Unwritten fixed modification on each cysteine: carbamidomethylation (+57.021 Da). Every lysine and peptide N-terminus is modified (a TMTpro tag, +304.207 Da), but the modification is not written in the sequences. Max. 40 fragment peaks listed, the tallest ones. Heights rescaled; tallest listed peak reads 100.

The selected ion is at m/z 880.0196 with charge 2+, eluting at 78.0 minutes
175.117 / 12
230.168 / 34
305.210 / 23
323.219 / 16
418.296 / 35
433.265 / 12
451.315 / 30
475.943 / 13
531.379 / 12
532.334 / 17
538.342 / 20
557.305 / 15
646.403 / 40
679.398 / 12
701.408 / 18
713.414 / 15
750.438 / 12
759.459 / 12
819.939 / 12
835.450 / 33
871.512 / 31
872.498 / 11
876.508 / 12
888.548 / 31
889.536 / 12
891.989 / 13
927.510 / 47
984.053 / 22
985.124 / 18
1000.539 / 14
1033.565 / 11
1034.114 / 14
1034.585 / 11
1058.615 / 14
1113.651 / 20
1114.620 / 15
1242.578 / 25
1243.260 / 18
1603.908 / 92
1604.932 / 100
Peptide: LLDIEGLYSK 99%
Modifications: only the fixed ones; Elemental formula: C69[13C]14H137N13[15N]4O23; Error: -10.1 ppm; Explained intensity: 28%; Backbone bonds with an ion: 8 of 9; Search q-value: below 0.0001; Observed mass: 1758.025 Da
Fragment ions: 305.21 -> whole tag; 418.30 -> b1; 451.32 -> y1; 531.38 -> b2; 538.34 -> y2; 646.40 -> b3; 701.41 -> y3; 871.51 -> y5; 1000.54 -> y6; 1058.62 -> b7; 1113.65 -> y7

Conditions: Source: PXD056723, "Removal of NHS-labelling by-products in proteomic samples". The study's record names Homo sapiens and Bos taurus. Experimental condition: strain: Expi293; material: cell line tryptic peptides; treatment: Tris quench. Proteins were proteolysed with trypsin. The spectra come from Orbitrap Ascend, and fragmentation was by HCD.